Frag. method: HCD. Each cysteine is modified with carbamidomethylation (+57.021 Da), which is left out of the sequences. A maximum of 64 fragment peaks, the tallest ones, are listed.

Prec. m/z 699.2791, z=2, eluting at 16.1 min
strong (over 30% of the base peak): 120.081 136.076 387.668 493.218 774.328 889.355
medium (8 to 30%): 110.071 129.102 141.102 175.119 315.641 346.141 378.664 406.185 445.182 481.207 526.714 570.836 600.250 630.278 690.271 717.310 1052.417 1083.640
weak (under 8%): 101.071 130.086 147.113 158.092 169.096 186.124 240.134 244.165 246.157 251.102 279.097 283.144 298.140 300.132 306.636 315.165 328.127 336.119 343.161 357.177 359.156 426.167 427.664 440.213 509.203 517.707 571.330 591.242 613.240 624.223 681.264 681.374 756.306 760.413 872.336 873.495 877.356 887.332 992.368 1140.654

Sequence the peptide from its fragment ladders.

The uncharged mass of the precursor at m/z 699.2791 (2+) is 1396.544 Da.

y series, read from the C-terminus, beginning at water plus a proton (19.018):
y1 175.119: +156.101 = R
y2 246.157: +71.038 = A
y3 406.185: +160.028 = C(+57.02)
y4 493.218: +87.033 = S
y5 630.278: +137.060 = H
y6 717.310: +87.032 = S
y7 774.328: +57.018 = G
y8 889.355: +115.027 = D
y9 1052.417: +163.062 = Y
Final y -> MH+: 345.13 = a gap that this step does not resolve

The b ions, taken from the N-terminus, build up from a proton (1.007):
b ion 346.141: +345.134 = a gap that this step does not resolve
b ion 509.203: +163.062 = Y
b ion 624.223: +115.020 = D
b ion 992.368: +368.145 = a gap that this step does not resolve
Last b -> MH+ - H2O (whole peptide): 387.17 = a gap that this step does not resolve

Partial sequence: [345.134 Da]YDGSHSCAR.

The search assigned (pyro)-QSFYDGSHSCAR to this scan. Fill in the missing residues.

345.134 = (pyro)-QSF (calculated 345.132)
The peptide's calculated mass is 1396.547 Da.

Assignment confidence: high, 99%
Interpreted peaks:
immonium Q: 101.07
immonium H: 110.07
immonium F: 120.08
immonium Y: 136.08
y1-NH3: 158.09
y1: 175.12
y2: 246.16
int YD-CO: 251.10
int YD: 279.10
b3-H2O: 328.13
int YDG: 336.12
b3: 346.14
y6++: 359.16
y7-H2O++: 378.66
y7++: 387.67
y3: 406.19
int FYD: 426.17
y8++: 445.18
a4: 481.21
y4: 493.22
b4: 509.20
y9-H2O++: 517.71
y9++: 526.71
y10-H2O++: 591.24
y10++: 600.25
y5-NH3: 613.24
b5: 624.22
y5: 630.28
p-H2O++: 690.27
y6: 717.31
y7: 774.33
y8-NH3: 872.34
b8-H2O: 887.33
y8: 889.36
b9: 992.37
y9: 1052.42